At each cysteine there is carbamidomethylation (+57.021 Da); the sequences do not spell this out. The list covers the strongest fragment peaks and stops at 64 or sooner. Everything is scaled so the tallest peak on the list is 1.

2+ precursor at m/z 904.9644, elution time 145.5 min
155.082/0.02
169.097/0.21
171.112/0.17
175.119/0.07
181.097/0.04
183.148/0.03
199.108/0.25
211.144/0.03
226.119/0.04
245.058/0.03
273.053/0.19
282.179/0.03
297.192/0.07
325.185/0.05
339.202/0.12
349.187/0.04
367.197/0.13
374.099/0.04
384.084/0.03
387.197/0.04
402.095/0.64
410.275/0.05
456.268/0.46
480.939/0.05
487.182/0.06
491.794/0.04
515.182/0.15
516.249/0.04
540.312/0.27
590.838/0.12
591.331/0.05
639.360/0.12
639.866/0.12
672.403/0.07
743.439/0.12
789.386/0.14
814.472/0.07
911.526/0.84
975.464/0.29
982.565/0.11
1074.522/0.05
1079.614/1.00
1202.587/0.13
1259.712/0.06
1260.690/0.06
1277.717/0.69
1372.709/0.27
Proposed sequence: CEELPTPAPAAGEVLVR
Match confidence: secure, 99%
Other possibilities: none in contention
Modified residues: only the fixed ones
Formula: C78H129N21O26S
Monoisotopic mass: 1807.9138 Da
Precursor error: +0.2 ppm
Source protein: Probable oxidoreductase (PA2491, Q9I0Z1)
Protein positions: 18-34
Precursor neutral mass: 1807.914 Da
Order not shown by the fragments: C1-L4, G12-V16
Labelled peaks: PA internal = 169.097, PT-CO internal = 171.112, y1 = 175.119, PT-H2O internal = 181.097, PT internal = 199.108, PTPA internal = 367.197, y9(2+) = 456.268, y11(2+) = 540.312, y12(2+) = 590.838, y13(2+) = 639.360, y13(2+) 13C = 639.866, y6 = 672.403, y7 = 743.439, y8 = 814.472, y9 = 911.526, y10 = 982.565, y11 = 1079.614, y13-H2O = 1259.712, y13-NH3 = 1260.690, y13 = 1277.717
Likely interfering peptide: LPAGVGLQVWGSAAEQAR, 2+, precursor 905.48. Ions: b2 = 211.144, b3 = 282.179, b4 = 339.202, y8 = 789.386, y9 = 975.464, y11 = 1202.587

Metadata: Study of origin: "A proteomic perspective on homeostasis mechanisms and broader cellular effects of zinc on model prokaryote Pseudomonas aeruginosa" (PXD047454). In terms of species, the sample is from Pseudomonas aeruginosa PAO1. Conditions of this sample: material: cells; medium: M9 minimal medium; time: 16 h (mid-log phase). Proteolytic enzyme: trypsin. Instrument: Q Exactive.